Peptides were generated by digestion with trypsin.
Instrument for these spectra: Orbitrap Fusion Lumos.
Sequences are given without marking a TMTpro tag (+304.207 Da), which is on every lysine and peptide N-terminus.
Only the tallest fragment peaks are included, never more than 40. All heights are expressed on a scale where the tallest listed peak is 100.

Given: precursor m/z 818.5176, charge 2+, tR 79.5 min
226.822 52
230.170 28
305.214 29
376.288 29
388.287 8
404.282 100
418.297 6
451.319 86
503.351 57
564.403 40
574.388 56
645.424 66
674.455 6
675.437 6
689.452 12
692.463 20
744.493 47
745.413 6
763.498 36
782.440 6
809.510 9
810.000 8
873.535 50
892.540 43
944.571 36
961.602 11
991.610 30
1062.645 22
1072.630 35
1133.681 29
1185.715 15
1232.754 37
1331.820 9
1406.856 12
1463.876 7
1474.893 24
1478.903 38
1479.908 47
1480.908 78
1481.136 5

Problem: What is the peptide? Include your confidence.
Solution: VVAAVEAQLK (99%)

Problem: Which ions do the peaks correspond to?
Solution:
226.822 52 ?
230.170 28 ?
305.214 29 tag ion
376.288 29 a1
388.287 8 ?
404.282 100 b1
418.297 6 ?
451.319 86 y1
503.351 57 b2
564.403 40 y2
574.388 56 b3
645.424 66 b4
674.455 6 y3-H2O
675.437 6 y3-NH3
689.452 12 ?
692.463 20 y3
744.493 47 b5
745.413 6 ?
763.498 36 y4
782.440 6 ?
809.510 9 precursor-H2O++
810.000 8 precursor-NH3++
873.535 50 b6
892.540 43 y5
944.571 36 b7
961.602 11 ?
991.610 30 y6
1062.645 22 y7
1072.630 35 b8
1133.681 29 y8
1185.715 15 b9
1232.754 37 y9
1331.820 9 ?
1406.856 12 ?
1463.876 7 ?
1474.893 24 ?
1478.903 38 ?
1479.908 47 ?
1480.908 78 ?
1481.136 5 ?

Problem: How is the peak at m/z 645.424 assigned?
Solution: The ion b4 accounts for m/z 645.424: the first 4 residues (VVAA), charge 1+.

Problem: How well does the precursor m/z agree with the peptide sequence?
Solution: With a calculated m/z of 818.5181, the error comes to -0.6 ppm.